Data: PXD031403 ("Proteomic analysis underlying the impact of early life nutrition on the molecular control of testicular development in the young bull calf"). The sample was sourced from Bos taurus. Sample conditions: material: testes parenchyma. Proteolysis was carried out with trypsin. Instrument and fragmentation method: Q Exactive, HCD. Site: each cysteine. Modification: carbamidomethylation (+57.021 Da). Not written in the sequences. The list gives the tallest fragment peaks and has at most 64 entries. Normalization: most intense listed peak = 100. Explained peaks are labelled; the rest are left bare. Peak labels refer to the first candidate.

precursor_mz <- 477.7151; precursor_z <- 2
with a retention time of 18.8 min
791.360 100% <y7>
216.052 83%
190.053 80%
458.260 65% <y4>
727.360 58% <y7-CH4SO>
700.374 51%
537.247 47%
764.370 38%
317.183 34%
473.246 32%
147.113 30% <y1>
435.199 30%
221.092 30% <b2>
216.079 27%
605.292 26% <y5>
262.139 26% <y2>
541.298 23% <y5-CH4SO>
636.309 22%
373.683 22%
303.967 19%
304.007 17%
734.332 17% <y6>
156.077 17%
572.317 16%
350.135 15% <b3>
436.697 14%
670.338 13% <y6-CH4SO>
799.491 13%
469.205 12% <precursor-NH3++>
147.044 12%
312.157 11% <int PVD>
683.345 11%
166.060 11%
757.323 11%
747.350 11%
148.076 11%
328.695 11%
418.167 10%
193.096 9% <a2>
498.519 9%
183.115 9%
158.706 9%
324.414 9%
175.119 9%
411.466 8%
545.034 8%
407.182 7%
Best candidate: YGEM(ox)PVDK
ID confidence: almost certain
Could also be: none close
Modified residues: oxidation on M4
Mass error: -0.8 ppm
Bonds covered: 6 of 7
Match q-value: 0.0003
Source protein: Scaffold protein ILK (ILK, Q3SWY2)
Species: Bos taurus
Order not shown by the fragments: P5-V6